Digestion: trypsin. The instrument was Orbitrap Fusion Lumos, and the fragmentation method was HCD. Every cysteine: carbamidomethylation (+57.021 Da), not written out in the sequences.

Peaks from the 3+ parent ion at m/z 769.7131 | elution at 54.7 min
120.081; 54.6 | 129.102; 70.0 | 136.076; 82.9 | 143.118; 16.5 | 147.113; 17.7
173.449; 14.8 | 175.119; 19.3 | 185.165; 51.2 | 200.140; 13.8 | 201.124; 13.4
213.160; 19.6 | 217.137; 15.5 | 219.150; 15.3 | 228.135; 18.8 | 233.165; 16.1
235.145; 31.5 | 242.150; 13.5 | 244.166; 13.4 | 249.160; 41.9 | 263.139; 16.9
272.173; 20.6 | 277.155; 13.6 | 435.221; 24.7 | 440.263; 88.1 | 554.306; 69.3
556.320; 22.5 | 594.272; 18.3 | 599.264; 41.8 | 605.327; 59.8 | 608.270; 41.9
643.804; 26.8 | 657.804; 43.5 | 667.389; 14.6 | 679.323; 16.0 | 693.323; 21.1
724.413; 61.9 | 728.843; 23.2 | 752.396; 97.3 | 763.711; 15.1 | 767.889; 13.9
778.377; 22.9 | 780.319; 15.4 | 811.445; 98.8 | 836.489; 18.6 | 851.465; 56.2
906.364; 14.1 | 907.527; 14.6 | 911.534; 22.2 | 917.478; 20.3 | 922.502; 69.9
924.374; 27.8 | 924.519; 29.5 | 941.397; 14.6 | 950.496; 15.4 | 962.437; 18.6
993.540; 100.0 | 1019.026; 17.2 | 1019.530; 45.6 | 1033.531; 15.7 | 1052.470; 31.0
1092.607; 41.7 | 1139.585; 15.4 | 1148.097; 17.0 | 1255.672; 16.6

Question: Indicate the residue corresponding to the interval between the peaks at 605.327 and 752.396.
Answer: Delta = 147.069; match: phenylalanine (F) (residue mass 147.068).

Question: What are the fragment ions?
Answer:
ion	m/z
y1+ +K	147.113
y5+	435.221
y7+ +GL	605.327
y8+ +F	752.396
y9+ +V	851.465
y10+ +A	922.502
y11+ +A	993.540
y12+ +V	1092.607
y13+ +Y	1255.672
b6+	780.319
b8+ +GS	924.374
b9+ +K	1052.470
b10++ +Y	608.270
b11++ +V	657.804
b12++ +A	693.323
b13++ +A	728.843
b14++ +V	778.377
y1-H2O+	129.102
b8-H2O+	906.364
b10-H2O++	599.264
precursor-H2O+++	763.711
internal-LS	201.124
internal-YV-CO	235.145
internal-VAA	242.150
internal-YV	263.139
imm. F	120.081
imm. Y	136.076

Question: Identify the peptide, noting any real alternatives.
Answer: EYTRDDGSKYVAAVFGLSGSGK [99%]

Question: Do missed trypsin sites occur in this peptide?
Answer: 2: after R4 and K9.